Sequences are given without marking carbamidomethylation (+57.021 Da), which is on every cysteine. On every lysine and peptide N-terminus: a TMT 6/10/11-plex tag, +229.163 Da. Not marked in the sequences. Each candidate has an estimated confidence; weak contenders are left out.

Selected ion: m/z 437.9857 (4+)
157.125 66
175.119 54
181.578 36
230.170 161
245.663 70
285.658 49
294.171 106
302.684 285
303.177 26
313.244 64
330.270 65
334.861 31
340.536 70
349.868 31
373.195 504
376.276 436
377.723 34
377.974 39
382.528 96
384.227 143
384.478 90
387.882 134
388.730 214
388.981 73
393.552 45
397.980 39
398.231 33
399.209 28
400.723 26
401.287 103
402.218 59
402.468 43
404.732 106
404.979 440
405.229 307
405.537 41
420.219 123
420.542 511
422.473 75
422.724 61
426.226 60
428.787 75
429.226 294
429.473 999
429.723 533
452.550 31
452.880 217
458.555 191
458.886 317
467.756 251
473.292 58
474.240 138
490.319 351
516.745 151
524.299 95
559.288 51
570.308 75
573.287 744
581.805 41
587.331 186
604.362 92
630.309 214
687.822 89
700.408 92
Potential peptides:
* HRDVS[+79.9663]QINNK [90%]
Mods: phosphorylation on S5
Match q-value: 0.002
Organism: Plasmodium falciparum
Neutral mass: 1747.914 Da
Matched peaks:
b7++	573.287
b8+++	420.542
y1	376.276
y2	490.319
b9+++ 13C	458.886
y3++	302.684
b6-H3PO4++	467.756
b8++	630.309
b9+++	458.555
y3-NH3	587.331
whole tag	230.170
b6++	516.745
y3-NH3++	294.171
b7+++	382.528
b7-H3PO4++	524.299
y3	604.362
y2++	245.663
y2-NH3	473.292

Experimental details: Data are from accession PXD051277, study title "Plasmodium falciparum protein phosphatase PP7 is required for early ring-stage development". The sample was sourced from Plasmodium falciparum 3D7. Experimental condition: strain: 3D7 DiCre PP7-HA:loxP; material: schizonts (saponin-lysed parasite pellet); medium: RPMI 1640 with Albumax II in human erythrocytes; extract: SMOAC phosphopeptide enrichment, basic reversed-phase fractionation; tmt channels: vehicle (DMSO) vs rapamycin-induced PP7 disruption, 5 each; fraction: fraction 4. Cleavage enzyme: trypsin. How were the spectra acquired? On Orbitrap Eclipse, using CID.